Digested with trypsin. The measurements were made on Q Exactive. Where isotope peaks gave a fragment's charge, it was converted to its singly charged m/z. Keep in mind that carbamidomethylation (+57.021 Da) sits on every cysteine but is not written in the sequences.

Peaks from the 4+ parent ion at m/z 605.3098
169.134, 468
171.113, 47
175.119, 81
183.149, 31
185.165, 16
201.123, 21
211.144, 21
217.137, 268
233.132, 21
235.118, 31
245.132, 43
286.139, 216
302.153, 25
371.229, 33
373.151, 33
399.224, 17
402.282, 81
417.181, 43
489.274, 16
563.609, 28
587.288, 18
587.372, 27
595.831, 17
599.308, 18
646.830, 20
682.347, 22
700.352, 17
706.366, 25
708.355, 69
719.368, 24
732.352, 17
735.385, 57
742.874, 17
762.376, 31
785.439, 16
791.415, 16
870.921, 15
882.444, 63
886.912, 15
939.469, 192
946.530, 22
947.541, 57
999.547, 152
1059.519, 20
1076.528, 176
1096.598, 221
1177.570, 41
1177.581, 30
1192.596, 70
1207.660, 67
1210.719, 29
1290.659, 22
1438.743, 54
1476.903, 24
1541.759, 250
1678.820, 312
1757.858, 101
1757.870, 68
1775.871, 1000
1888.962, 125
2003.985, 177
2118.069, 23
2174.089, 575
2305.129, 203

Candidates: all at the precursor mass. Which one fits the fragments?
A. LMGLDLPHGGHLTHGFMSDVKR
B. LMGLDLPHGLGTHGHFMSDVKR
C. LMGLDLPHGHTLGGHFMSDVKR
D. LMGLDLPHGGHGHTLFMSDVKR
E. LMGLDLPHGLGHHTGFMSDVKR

Choice A (LMGLDLPHGGHLTHGFMSDVKR).

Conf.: high
Peaks accounted for: y1 = 175.119; y3 = 402.282; y6 = 735.385; y7 = 882.444; y8 = 939.469; y9 = 1076.528; y10 = 1177.581; y11 = 1290.659; y13^2 = 742.874; y14 = 1541.759; y15 = 1678.820; y16 = 1775.871; y17 = 1888.962; y18 = 2003.985; y19^3 = 706.366; y20 = 2174.089; y21 = 2305.129; b2 = 245.132; b3 = 302.153; y14-18^2 = 762.376; y16-18 = 1757.870; a2 = 217.137; int GL = 171.113; int LP-28 = 183.149; int LP = 211.144; int PH = 235.118; int GLD = 286.139; int GLDL = 399.224; int MGLD = 417.181; int PHGGHL = 599.308